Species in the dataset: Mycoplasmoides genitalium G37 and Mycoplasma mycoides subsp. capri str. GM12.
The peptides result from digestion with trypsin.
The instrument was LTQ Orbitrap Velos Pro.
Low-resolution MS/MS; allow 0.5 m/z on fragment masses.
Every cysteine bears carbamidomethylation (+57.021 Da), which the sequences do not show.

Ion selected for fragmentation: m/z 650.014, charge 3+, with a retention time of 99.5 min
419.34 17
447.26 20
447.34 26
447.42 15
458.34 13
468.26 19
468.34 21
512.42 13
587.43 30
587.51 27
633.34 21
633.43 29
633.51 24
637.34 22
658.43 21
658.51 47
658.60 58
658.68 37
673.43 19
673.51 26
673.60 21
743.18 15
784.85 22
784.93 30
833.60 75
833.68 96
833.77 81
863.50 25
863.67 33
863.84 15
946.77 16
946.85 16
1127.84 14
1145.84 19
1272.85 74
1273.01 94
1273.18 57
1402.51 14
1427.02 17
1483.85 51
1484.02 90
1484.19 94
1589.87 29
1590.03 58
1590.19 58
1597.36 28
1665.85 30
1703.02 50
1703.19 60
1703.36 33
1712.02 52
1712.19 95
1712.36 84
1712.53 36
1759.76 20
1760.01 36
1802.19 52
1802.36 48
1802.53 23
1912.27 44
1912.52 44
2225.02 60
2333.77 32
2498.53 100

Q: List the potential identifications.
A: FADIGEGLTEGTVAEVLVK
Certainty: 99%

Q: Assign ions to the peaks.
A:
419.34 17 a_4
447.26 20 n/a
447.34 26 b_4
447.42 15 n/a
458.34 13 y_4 or y_9^2+
468.26 19 n/a
468.34 21 n/a
512.42 13 n/a
587.43 30 n/a
587.51 27 y_5
633.34 21 n/a
633.43 29 b_6
633.51 24 n/a
637.34 22 n/a
658.43 21 n/a
658.51 47 n/a
658.60 58 n/a
658.68 37 y_6
673.43 19 n/a
673.51 26 n/a
673.60 21 n/a
743.18 15 n/a
784.85 22 n/a
784.93 30 n/a
833.60 75 n/a
833.68 96 n/a
833.77 81 n/a
863.50 25 n/a
863.67 33 n/a
863.84 15 n/a
946.77 16 n/a
946.85 16 n/a
1127.84 14 y_11-H2O
1145.84 19 y_11
1272.85 74 n/a
1273.01 94 n/a
1273.18 57 n/a
1402.51 14 n/a
1427.02 17 y_14-H2O
1483.85 51 n/a
1484.02 90 n/a
1484.19 94 n/a
1589.87 29 n/a
1590.03 58 n/a
1590.19 58 b_16
1597.36 28 n/a
1665.85 30 n/a
1703.02 50 n/a
1703.19 60 b_17
1703.36 33 n/a
1712.02 52 n/a
1712.19 95 n/a
1712.36 84 n/a
1712.53 36 n/a
1759.76 20 n/a
1760.01 36 n/a
1802.19 52 b_18
1802.36 48 n/a
1802.53 23 n/a
1912.27 44 n/a
1912.52 44 n/a
2225.02 60 n/a
2333.77 32 n/a
2498.53 100 n/a

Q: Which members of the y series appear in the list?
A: y5, y6 and y11.